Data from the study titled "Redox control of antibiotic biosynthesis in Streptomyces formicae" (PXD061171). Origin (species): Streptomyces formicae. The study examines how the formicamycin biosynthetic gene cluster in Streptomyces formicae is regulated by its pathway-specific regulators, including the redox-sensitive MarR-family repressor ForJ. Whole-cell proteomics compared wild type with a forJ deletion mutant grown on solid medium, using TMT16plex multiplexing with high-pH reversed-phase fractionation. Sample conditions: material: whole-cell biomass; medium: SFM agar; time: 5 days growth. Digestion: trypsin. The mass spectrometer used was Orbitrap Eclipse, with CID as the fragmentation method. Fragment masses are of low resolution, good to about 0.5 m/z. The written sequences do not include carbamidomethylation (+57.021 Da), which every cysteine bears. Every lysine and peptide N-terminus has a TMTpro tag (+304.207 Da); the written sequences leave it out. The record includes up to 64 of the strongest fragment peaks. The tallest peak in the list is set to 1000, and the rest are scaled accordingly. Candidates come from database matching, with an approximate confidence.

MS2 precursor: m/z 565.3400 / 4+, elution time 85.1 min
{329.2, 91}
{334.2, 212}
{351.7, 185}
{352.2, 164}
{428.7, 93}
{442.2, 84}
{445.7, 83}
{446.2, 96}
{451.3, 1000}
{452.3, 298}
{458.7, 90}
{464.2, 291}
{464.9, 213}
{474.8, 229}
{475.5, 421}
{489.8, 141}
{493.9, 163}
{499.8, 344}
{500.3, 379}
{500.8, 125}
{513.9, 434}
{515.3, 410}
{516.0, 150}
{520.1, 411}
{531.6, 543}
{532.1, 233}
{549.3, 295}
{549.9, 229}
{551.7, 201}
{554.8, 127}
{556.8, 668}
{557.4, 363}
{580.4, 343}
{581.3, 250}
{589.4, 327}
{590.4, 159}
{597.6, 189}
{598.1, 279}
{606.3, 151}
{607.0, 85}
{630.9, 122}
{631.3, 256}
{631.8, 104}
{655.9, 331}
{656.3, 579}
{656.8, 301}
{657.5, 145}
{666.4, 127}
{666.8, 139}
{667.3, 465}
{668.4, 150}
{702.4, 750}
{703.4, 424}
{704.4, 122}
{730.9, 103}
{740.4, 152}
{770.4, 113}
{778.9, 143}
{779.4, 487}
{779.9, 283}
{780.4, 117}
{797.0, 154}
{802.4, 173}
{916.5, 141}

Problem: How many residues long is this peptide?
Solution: 17 residues in total.

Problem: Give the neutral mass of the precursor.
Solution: Result 2257.331 Da; calc: (m/z − 1.00728) × 4.

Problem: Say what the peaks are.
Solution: y1 at 451.3 | y2 at 580.4 | y3 at 667.3 | y4 at 780.4 | y9++ at 631.3 | y10++ at 666.4 | y13++ at 779.4 | b3 at 589.4 | b4 at 702.4 | b8++ at 500.3 | b9++ at 549.3 | b10++ at 606.3 | b11++ at 656.3 | a1 or y3++ at 334.2 | y12++ or b13-H2O++ at 730.9 | y1 iso1 at 452.3 | b3 iso1 at 590.4 | y3 iso1 at 668.4 | b4 iso1 at 703.4

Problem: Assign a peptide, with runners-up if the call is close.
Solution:
1) GINLPGAAVNVPALSEK: 99%